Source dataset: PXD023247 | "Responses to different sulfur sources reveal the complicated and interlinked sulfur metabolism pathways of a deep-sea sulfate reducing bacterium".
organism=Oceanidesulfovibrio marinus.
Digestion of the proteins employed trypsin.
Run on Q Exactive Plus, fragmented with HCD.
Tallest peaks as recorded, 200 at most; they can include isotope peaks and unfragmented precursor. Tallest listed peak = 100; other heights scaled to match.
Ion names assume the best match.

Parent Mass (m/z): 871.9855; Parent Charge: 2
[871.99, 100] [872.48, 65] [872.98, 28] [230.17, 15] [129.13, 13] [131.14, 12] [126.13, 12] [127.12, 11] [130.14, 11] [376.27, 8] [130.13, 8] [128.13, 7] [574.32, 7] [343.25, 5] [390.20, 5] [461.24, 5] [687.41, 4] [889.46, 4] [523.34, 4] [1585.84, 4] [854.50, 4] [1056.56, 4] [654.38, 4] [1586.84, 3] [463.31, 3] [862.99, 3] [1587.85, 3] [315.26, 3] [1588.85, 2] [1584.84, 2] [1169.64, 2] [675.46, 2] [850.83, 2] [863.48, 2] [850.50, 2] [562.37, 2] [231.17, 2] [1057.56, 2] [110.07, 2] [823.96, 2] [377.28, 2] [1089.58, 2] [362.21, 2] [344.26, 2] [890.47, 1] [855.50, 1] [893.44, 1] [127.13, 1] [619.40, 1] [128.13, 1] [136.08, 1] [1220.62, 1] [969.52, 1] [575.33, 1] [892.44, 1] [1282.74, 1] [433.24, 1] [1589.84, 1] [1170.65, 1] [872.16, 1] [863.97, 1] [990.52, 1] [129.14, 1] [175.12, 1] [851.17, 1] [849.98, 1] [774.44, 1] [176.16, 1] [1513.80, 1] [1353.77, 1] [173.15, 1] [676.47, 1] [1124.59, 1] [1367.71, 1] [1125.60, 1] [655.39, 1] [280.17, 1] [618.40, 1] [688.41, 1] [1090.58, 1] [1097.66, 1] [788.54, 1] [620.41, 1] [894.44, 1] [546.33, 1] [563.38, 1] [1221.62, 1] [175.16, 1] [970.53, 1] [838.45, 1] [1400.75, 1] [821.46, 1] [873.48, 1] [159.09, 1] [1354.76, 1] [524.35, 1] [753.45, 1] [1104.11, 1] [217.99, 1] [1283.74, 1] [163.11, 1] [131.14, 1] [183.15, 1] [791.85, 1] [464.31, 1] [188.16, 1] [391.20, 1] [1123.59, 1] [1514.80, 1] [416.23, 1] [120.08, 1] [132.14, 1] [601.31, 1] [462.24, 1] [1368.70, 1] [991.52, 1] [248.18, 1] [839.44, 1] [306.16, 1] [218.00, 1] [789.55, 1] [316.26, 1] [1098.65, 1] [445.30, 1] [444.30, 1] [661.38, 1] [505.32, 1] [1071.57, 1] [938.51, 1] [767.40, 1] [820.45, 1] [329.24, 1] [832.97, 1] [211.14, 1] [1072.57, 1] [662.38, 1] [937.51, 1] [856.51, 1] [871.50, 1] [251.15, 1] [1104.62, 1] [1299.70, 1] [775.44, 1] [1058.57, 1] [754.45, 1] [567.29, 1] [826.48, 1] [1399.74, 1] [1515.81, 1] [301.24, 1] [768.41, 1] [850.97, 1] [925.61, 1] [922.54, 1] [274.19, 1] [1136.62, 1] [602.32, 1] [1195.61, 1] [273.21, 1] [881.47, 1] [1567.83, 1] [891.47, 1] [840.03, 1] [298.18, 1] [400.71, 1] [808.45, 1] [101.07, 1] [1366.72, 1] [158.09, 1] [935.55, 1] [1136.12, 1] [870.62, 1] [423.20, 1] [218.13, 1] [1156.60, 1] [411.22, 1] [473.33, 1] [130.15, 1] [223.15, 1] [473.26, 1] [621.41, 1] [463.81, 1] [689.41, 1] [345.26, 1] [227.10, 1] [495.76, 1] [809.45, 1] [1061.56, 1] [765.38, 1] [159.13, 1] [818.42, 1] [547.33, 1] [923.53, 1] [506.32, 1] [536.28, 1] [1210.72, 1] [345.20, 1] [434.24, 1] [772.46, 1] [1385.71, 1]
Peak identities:
376.27 → y1
523.34 → y2
654.38 → y3
753.45 → y4
854.50 → y5
969.52 → y6
1056.56 → y7
1169.64 → y8
1282.74 → y9
1353.77 → y10
390.20 → b1
461.24 → b2
574.32 → b3
687.41 → b4
774.44 → b5
889.46 → b6
990.52 → b7
1089.58 → b8
1220.62 → b9
1071.57 → b8-H2O
362.21 → a1
433.24 → a2
546.33 → a3
120.08 → imm(F)
230.17 → intact tag
126.13 → reporter
127.12 → reporter
127.13 → reporter
128.13 → reporter
128.13 → reporter
129.13 → reporter
129.14 → reporter
130.13 → reporter
130.14 → reporter
130.15 → reporter
131.14 → reporter
131.14 → reporter
132.14 → reporter iso1
231.17 → intact tag iso1
377.28 → y1 iso1
391.20 → b1 iso1
434.24 → a2 iso1
462.24 → b2 iso1
524.35 → y2 iso1
547.33 → a3 iso1
575.33 → b3 iso1
655.39 → y3 iso1
688.41 → b4 iso1
689.41 → b4 iso2
775.44 → b5 iso1
855.50 → y5 iso1
856.51 → y5 iso2
890.47 → b6 iso1
891.47 → b6 iso2
970.53 → y6 iso1
991.52 → b7 iso1
1057.56 → y7 iso1
1058.57 → y7 iso2
1072.57 → b8-H2O iso1
1090.58 → b8 iso1
1170.65 → y8 iso1
1221.62 → b9 iso1
1283.74 → y9 iso1
1354.76 → y10 iso1
Top hit: [TMT6plex]-C[Carbamidomethyl]ALLSDTVMFK[TMT6plex] (very high)
Modified residues: a TMT 6/10/11-plex tag on the N-terminus, carbamidomethylation on C1 and a TMT 6/10/11-plex tag on K11
Calculated mass: 1741.9512 Da
Error: +3.0 ppm
Explained intensity: 38%
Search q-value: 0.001
From protein: inorganic diphosphatase (DQK91_20870, A0A6M4XCM7)
Protein's organism: Oceanidesulfovibrio marinus
Termini: one end was not made by the enzyme
Residues whose order the peaks leave open: none